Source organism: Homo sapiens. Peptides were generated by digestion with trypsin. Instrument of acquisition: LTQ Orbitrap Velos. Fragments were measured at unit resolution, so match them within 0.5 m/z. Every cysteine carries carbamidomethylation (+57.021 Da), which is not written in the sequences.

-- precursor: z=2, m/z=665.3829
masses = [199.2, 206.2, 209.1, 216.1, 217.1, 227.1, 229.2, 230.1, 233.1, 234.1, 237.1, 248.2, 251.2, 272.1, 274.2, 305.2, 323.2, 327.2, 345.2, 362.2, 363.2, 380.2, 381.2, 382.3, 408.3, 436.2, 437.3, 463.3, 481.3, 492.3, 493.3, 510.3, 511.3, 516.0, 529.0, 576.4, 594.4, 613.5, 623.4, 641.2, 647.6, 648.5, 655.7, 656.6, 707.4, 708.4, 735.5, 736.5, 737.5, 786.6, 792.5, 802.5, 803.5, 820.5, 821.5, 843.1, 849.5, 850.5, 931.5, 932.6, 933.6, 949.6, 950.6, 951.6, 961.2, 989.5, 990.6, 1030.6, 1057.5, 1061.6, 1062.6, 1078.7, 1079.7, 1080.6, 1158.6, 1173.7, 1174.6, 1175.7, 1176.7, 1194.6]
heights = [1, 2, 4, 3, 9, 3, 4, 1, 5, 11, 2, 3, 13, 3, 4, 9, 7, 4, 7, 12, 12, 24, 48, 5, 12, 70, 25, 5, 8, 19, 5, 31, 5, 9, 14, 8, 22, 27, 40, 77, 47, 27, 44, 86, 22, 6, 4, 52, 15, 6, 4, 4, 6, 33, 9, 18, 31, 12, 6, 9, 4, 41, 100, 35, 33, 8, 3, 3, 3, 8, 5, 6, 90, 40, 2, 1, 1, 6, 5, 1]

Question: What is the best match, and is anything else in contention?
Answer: NK[Label:13C(6)15N(2)]ETLIIEPEK[Label:13C(6)15N(2)] - high

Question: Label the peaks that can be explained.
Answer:
* 233.1 = b2-H2O
* 234.1 = b2-NH3
* 251.2 = b2
* 362.2 = b3-H2O
* 363.2 = b3-NH3 or y3-H2O
* 380.2 = b3
* 381.2 = y3
* 382.3 = y3 isotope
* 463.3 = b4-H2O
* 481.3 = b4
* 492.3 = y4-H2O
* 510.3 = y4
* 511.3 = y4 isotope
* 576.4 = b5-H2O
* 594.4 = b5
* 623.4 = y5
* 656.6 = precursor-H2O++
* 707.4 = b6
* 708.4 = b6 isotope
* 736.5 = y6
* 737.5 = y6 isotope
* 792.5 = a7
* 802.5 = b7-H2O
* 803.5 = b7-NH3
* 820.5 = b7
* 821.5 = b7 isotope
* 849.5 = y7
* 850.5 = y7 isotope
* 931.5 = b8-H2O
* 932.6 = b8-NH3 or y8-H2O
* 949.6 = b8
* 950.6 = y8
* 951.6 = y8 isotope
* 1061.6 = y9-H2O
* 1079.7 = y9
* 1080.6 = y9 isotope
* 1158.6 = b10-NH3
* 1175.7 = b10
* 1176.7 = b10 isotope

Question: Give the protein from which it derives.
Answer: Protein phosphatase 1 regulatory subunit 12A (PPP1R12A, O14974), residues 319 to 329.